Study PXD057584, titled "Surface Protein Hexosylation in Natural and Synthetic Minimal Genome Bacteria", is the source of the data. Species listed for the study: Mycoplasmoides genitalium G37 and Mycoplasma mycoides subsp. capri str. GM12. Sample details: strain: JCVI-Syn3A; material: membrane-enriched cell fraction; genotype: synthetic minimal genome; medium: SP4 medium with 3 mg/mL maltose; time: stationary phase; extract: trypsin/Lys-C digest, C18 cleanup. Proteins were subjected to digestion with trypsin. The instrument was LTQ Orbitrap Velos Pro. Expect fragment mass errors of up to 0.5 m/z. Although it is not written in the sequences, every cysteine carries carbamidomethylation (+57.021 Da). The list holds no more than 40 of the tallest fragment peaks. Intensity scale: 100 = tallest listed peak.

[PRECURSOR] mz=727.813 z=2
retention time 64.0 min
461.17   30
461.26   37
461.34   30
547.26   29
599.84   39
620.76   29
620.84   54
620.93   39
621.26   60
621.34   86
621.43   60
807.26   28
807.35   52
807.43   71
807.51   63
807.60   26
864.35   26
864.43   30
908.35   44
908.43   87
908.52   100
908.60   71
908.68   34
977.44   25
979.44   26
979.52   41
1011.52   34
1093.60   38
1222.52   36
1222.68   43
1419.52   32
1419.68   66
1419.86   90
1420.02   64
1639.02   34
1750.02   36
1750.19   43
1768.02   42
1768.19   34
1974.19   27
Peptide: VDFNATWCGPCK
P(correct): 99%
Calculated monoisotopic mass: 1453.6119 Da
Share of listed intensity explained: 26%
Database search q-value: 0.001
From protein: Thioredoxin (trxA, A0AAE2EII2)
Cleavage: one end was not made by the enzyme
Marked peaks:
908.52 → y7
621.34 → y5
807.43 → y6
620.84 → y10^2
979.52 → y8
1093.60 → y9
461.26 → y4
547.26 → b5
977.44 → b8-NH3